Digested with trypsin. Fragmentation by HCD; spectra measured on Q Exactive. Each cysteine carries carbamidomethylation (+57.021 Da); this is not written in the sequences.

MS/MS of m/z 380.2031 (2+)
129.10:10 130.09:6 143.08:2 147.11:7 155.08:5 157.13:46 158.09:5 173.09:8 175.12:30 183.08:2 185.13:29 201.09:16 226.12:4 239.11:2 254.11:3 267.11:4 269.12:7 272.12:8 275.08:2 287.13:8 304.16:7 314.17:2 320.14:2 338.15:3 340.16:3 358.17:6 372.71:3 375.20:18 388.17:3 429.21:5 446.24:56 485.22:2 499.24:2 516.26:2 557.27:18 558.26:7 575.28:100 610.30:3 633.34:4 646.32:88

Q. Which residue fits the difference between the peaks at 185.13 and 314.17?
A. The separation is 129.04, consistent with glutamate (E) at residue mass 129.04.

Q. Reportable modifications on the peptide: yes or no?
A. No.

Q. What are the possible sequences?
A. LAEAAER
Confidence: 0.95

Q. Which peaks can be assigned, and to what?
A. 575.28 y5 | 646.32 y6 | 446.24 y4 | 157.13 a2 | 175.12 y1 | 185.13 b2 | 557.27 y5-H2O | 375.20 y3 | 201.09 int. AE | 287.13 y2-NH3 | 173.09 int. AE-CO | 272.12 int. AEA | 304.16 y2 | 358.17 y3-NH3 | 429.21 y4-NH3 | 158.09 y1-NH3 | 254.11 int. AEA-H2O | 183.08 int. AE-H2O | 143.08 int. AA | 314.17 b3

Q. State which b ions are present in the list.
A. b2 and b3.

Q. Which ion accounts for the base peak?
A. The peak at m/z 575.28 belongs to y5, i.e. the last 5 residues (EAAER), charge 1+.

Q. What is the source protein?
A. Coiled-coil domain-containing protein 194 (CCDC194, A0A1B0GVG4), residues 73 to 79; the same sequence is also encoded elsewhere (other genes: 1).

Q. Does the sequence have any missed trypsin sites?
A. None.